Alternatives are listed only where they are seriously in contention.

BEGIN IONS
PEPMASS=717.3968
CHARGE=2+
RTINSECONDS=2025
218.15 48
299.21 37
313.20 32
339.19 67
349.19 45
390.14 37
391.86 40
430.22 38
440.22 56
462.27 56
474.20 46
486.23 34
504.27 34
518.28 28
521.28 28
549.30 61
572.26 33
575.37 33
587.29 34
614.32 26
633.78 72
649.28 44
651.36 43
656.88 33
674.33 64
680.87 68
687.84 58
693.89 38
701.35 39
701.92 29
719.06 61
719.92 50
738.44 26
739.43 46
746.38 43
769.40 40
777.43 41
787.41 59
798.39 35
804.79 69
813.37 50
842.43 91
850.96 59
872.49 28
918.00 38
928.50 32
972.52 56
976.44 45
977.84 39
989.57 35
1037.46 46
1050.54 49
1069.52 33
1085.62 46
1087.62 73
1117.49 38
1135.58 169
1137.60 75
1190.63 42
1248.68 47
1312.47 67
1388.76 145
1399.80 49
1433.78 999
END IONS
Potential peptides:
  K[Carbamidomethyl]LSFYYLIMAK | 0.25
  [Carbamidomethyl]-KLSFYYLIMAK | 0.15
The site of the modification is ambiguous.
Labelled peaks, assuming the first:
- 218.15: y2
- 299.21: b2
- 349.19: y3
- 430.22: b6(2+)
- 462.27: y4
- 972.52: b7
- 1085.62: b8
- 1135.58: y9
- 1248.68: y10
- 1433.78: precursor

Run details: Organism: Homo sapiens. Cleavage enzyme: trypsin. Data acquired on maXis.